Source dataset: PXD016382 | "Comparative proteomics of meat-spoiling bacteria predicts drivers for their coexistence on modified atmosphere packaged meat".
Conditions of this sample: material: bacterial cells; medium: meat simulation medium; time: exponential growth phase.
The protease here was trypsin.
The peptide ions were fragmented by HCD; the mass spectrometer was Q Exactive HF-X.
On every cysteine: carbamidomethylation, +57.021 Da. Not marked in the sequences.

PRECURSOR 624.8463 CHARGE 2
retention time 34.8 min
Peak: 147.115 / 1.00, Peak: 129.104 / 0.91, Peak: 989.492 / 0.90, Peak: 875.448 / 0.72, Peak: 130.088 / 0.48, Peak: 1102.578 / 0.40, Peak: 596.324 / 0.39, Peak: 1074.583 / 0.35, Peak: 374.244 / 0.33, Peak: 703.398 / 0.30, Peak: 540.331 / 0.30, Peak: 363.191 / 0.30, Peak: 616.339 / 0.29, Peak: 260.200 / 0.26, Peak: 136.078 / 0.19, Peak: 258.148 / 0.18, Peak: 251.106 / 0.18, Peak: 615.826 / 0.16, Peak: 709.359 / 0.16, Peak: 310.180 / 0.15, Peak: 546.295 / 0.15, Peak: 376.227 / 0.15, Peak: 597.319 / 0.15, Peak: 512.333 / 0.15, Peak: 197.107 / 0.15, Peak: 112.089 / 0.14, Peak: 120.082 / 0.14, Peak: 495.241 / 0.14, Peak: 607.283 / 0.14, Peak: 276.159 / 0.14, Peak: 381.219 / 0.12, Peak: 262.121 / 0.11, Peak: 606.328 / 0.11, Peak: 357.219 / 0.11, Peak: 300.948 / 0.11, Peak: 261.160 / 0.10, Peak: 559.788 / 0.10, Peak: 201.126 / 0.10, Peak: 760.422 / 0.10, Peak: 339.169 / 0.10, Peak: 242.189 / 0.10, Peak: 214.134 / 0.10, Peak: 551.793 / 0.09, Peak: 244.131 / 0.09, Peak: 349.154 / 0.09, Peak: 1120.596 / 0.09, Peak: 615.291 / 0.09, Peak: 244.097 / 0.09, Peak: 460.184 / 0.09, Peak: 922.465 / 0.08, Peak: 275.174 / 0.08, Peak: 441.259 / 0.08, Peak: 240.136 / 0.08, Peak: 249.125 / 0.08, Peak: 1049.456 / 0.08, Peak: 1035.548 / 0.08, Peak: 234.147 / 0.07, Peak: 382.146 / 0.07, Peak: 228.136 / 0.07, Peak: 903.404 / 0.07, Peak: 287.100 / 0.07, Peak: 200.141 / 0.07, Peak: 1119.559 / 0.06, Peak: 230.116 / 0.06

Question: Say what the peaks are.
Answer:
- 147.115: y(1)
- 260.200: y(2)
- 374.244: y(3)
- 546.295: y(5)
- 709.359: y(6)
- 922.465: y(8)
- 1035.548: y(9)
- 214.134: b(2)
- 441.259: b(4)
- 540.331: b(5)
- 703.398: b(6)
- 760.422: b(7)
- 875.448: b(8)
- 989.492: b(9)
- 1102.578: b(10)
- 551.793: b(10)++
- 129.104: y(1)-H2O
- 130.088: y(1)-NH3
- 242.189: y(2)-H2O
- 357.219: y(3)-NH3
- 197.107: b(2)-NH3
- 512.333: a(5)
- 1074.583: a(10)
- 616.339: prec-NH3++
- 200.141: internal IN-CO
- 228.136: internal IN
- 287.100: internal GDN
- 112.089: imm. R-NH3
- 136.078: imm. Y

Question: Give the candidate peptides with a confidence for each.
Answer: GRINVYGDNLK
Conf.: 99%

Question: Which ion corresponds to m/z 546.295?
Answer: The ion y(5) gives the peak at m/z 546.295; it corresponds to the last 5 residues (GDNLK), charge 1+.

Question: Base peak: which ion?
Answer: The peak at m/z 147.115 is assigned to y(1), which represents the last residue (K), charge 1+.

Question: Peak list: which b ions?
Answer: b2, b4, b5, b6, b7, b8, b9 and b10.

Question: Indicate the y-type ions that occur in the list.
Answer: y1, y2, y3, y5, y6, y8 and y9.